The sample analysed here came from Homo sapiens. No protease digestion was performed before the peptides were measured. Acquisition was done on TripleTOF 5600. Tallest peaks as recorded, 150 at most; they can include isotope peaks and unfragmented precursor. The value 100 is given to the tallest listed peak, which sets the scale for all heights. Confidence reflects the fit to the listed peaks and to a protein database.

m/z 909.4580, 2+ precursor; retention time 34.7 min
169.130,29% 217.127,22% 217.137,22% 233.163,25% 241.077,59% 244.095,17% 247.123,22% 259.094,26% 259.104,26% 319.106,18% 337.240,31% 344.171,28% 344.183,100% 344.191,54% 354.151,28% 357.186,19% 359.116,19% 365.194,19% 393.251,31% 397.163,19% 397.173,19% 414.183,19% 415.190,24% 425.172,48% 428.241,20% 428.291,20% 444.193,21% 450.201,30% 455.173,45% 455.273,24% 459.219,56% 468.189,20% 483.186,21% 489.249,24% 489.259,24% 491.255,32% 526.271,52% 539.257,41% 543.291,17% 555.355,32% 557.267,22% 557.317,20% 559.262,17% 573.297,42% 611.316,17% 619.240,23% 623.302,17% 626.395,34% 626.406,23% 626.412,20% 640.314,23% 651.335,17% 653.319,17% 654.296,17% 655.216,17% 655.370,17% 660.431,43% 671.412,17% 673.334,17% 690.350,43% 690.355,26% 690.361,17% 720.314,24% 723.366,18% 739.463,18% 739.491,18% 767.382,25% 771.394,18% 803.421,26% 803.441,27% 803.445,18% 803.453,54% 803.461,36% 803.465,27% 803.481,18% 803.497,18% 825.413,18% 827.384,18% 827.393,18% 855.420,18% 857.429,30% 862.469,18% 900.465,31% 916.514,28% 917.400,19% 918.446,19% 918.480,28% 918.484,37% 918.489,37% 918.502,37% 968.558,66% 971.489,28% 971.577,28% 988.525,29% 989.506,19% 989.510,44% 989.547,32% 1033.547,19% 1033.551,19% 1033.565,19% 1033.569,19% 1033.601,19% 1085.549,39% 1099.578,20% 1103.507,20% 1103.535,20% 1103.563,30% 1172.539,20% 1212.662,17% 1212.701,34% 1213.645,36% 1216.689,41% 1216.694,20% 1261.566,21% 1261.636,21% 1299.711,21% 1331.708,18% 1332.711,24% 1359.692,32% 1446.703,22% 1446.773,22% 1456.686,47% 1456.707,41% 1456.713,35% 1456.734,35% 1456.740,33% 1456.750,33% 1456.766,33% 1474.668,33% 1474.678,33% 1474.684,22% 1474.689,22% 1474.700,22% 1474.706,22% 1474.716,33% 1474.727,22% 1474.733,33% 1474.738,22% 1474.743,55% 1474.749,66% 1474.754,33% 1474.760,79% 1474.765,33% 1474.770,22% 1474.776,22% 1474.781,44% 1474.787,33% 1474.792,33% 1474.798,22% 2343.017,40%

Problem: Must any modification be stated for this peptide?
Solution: No, none to report.

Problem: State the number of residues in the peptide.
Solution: 16 residues.

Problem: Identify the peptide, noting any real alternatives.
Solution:
1. EELNADLFRGTLDPVE [99%]

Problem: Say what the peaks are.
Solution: 247.123 y2 | 344.183 y3 | 459.219 y4 | 673.334 y6 | 1033.547 y9 | 1261.636 y11 | 1332.711 y12 | 1446.703 y13 | 259.094 b2 | 557.267 b5 | 573.297 b10²⁺ | 1359.692 b12 | 1474.716 b13 | 771.394 y14-H2O²⁺ | 241.077 b2-H2O | 539.257 b5-H2O | 654.296 b6-H2O | 767.382 b7-H2O | 1456.707 b13-H2O | 827.393 b15-NH3²⁺ | 1331.708 a12 | 900.465 precursor-H2O²⁺

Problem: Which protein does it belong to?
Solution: Heat shock cognate 71 kDa protein (HSPA8, P11142), residues 303 to 318.